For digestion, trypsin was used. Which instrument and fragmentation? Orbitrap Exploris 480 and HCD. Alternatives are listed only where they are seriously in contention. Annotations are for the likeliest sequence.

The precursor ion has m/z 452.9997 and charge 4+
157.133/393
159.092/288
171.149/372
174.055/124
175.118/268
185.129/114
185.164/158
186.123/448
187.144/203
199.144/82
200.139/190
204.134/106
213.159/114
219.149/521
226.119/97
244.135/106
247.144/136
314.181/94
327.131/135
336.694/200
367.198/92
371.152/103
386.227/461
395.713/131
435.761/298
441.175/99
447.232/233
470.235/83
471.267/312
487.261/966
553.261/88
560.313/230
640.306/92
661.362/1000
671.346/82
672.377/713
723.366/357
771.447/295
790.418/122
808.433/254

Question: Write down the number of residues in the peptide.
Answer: Number of residues: 16.

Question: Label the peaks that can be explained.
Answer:
- 159.09: imm W
- 175.12: y1
- 200.14: b2
- 244.14: y4 2+
- 314.18: b3
- 327.13: internal-PND
- 336.69: y6 2+
- 386.23: y7 2+
- 435.76: y8 2+
- 441.18: internal-NPND
- 470.24: b8 2+
- 487.26: y4
- 640.31: b6
- 672.38: y6
- 771.45: y7

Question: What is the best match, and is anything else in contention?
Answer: AKNPNDWIVVGKPQSR, probability 99%